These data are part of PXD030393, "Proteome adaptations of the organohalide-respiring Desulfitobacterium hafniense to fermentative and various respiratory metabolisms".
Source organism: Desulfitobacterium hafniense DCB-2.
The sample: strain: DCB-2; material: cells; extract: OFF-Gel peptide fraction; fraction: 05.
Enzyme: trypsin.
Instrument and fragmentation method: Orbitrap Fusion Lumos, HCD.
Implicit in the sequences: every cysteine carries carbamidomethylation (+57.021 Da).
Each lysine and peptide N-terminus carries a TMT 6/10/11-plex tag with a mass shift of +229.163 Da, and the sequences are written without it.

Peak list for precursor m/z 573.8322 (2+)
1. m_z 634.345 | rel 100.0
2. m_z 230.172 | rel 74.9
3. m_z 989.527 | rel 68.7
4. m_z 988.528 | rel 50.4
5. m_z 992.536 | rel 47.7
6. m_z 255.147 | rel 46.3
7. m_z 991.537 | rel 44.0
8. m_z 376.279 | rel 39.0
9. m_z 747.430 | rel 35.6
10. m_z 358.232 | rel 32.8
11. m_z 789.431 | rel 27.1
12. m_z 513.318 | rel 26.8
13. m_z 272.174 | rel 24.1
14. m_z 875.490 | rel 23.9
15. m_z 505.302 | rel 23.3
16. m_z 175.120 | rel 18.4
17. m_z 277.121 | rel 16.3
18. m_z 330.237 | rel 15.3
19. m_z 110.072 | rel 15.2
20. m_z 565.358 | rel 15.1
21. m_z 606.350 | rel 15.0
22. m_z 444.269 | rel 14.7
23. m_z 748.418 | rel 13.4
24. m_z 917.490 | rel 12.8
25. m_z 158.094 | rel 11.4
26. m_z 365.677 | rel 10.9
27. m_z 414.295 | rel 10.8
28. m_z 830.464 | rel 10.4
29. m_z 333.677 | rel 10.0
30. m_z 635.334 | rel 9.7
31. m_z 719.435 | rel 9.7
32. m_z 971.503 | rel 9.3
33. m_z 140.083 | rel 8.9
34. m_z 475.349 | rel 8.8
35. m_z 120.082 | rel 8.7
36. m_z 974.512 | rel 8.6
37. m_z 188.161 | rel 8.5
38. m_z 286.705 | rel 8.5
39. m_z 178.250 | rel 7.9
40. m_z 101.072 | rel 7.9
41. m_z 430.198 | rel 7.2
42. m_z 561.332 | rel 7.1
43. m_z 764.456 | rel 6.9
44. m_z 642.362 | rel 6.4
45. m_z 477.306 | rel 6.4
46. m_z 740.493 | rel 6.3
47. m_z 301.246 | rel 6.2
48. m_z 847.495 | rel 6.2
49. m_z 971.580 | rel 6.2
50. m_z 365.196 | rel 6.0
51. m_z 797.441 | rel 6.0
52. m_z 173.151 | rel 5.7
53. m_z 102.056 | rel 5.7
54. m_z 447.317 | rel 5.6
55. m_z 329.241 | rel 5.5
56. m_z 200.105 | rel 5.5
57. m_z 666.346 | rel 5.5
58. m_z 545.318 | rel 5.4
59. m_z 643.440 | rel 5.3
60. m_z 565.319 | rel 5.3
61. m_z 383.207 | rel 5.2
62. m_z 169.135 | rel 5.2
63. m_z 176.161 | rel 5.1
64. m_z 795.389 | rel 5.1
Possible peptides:
- QFEIQPR 0.99
Modifications: only the fixed ones
Mass error: +8.9 ppm
Matched intensity: 49%
Protein: HTH OST-type domain-containing protein (Dhaf_2652, B8FW66)
Species: Desulfitobacterium hafniense
Peak labels:
101.072 → imm(Q)
102.056 → imm(E)
120.082 → imm(F)
158.094 → y1-NH3
175.120 → y1
230.172 → cleaved tag
255.147 → y2-NH3
272.174 → y2
330.237 → a1
358.232 → b1
383.207 → y3-NH3
477.306 → a2
505.302 → b2
513.318 → y4
565.319 → parent-NH3++
606.350 → a3
634.345 → b3
642.362 → y5
719.435 → a4
747.430 → b4
789.431 → y6
847.495 → a5
875.490 → b5